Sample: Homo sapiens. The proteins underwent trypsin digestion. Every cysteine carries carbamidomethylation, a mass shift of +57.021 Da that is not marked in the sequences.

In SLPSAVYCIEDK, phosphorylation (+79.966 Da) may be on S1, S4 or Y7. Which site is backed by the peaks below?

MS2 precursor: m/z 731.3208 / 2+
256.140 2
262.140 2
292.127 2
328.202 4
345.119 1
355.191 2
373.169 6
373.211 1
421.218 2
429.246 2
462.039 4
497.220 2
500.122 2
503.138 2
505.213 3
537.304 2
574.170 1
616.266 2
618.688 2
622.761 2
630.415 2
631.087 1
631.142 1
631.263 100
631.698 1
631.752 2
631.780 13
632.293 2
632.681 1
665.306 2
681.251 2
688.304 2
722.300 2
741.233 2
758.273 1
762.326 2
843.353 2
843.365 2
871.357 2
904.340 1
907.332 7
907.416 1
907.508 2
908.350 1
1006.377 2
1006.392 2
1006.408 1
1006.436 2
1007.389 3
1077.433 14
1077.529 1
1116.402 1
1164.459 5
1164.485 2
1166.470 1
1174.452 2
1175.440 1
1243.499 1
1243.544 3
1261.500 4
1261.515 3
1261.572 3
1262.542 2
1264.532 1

With the modification on Y7 there is a fit to y6 at 907.332, y7 at 1006.392 and y8 at 1077.433; with it on S4 there is not. Localization to Y7 is in line with y10^2+ at 631.263, y6 at 907.332 and y8 at 1077.433; localization to S1 is not. Modified at Y7: SLPSAVY[+79.9663]CIEDK.

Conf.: near certain
Peak assignments: y2 at 262.140, y3-18 at 373.169, internal VY[+79.9663]C at 503.138, b6-18 at 537.304, internal AVY[+79.9663]C at 574.170, y10^2+ at 631.263, y6 at 907.332, y7 at 1006.392, y8 at 1077.433, y9 at 1164.459, y10-18 at 1243.499, y10 at 1261.515